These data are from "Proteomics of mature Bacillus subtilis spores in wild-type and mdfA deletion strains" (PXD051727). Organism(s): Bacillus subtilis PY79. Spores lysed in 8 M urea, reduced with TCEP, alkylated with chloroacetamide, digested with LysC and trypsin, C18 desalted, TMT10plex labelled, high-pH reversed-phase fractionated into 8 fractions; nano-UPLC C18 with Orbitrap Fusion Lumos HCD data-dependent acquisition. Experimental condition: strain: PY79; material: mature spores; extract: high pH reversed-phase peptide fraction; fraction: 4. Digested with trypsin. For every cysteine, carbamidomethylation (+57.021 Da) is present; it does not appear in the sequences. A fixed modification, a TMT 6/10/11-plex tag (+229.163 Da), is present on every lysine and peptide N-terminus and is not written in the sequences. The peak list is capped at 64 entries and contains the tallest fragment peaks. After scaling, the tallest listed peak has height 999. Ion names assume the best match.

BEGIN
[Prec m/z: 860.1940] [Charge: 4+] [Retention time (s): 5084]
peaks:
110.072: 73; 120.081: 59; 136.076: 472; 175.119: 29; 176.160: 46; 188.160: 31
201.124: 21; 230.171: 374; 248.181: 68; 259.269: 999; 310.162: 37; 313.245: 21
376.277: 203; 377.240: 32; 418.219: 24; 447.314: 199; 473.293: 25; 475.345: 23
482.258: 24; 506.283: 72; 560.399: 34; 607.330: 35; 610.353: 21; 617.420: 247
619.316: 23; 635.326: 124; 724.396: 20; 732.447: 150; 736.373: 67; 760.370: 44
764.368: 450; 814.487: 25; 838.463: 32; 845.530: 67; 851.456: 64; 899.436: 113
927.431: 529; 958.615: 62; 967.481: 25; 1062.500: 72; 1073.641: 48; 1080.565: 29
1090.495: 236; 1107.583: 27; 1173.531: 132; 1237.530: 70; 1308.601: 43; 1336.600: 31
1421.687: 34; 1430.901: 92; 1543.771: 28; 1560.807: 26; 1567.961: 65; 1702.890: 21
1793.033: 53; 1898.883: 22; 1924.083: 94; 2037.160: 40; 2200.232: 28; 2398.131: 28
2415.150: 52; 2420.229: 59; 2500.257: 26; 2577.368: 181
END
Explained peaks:
| m/z | ion |
|---|---|
| 110.07 | H immonium |
| 120.08 | F immonium |
| 136.08 | Y immonium |
| 230.17 | tag ion |
| 376.28 | y1+ |
| 377.24 | b1+ |
| 447.31 | y2+ |
| 473.29 | int(KD) |
| 506.28 | b2+ |
| 560.40 | y3+ |
| 607.33 | a3+ |
| 610.35 | int(HKD) |
| 617.42 | y4+ |
| 635.33 | b3+ |
| 724.40 | int(NHKD) |
| 732.45 | y5+ |
| 736.37 | a4+ |
| 764.37 | b4+ |
| 845.53 | y6+ |
| 899.44 | a5+ |
| 927.43 | b5+ |
| 958.62 | y7+ |
| 1062.50 | a6+ |
| 1073.64 | y8+ |
| 1090.50 | b6+ |
| 1173.53 | b7-CH4SO+ |
| 1237.53 | b7+ |
| 1336.60 | b8-CH4SO+ |
| 1430.90 | y9+ |
| 1567.96 | y10+ |
| 1793.03 | y12-NH3+ |
Peptide: FEEEYYM[Oxidation]YLDQNHKDLLDGIAK (confident)
Modifications: oxidation on M7
Formula: C148[13C]12H240N31[15N]3O47S
Share of listed intensity explained: 65%
Bonds covered: 17 of 21
Protein match: ATP synthase subunit alpha (atpA, P37808)
Protein positions: 456-477
Precursor neutral mass: 3436.747 Da